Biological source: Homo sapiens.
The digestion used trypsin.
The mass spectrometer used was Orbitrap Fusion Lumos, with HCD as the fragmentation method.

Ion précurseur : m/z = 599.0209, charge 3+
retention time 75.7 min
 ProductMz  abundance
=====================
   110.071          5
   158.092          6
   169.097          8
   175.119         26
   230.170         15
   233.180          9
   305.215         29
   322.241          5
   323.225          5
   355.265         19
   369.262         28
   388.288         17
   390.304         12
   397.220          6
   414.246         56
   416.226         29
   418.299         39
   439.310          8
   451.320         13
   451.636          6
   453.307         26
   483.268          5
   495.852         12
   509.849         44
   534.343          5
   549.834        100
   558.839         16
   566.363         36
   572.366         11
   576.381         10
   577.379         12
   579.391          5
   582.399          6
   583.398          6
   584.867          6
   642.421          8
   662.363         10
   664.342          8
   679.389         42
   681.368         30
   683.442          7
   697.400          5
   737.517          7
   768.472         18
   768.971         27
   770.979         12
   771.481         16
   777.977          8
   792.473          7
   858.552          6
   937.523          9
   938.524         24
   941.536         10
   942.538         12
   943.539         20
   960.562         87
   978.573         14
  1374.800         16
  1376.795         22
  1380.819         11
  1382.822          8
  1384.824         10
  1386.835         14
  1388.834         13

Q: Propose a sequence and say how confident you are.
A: (tmtpro)-K(tmtpro)PALPVS(ph)PAAR (0.99)

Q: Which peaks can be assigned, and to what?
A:
158.092,y1-NH3
175.119,y1
305.215,tag ion
369.262,b1++
397.220,y4-NH3
414.246,y4
453.307,b3++
483.268,y5-H3PO4
509.849,b4++
566.363,parent-H3PO4+++
642.421,b7-H3PO4++
679.389,y7-H3PO4
737.517,b1
792.473,y8-H3PO4
960.562,y10-H3PO4

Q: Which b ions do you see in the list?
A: b1, b3 and b4.

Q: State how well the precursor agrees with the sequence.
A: By calculation the m/z is 599.0211, which means an error of -0.3 ppm.

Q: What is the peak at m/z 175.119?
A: m/z 175.119 corresponds to y1, i.e. the last residue (R), charge 1+.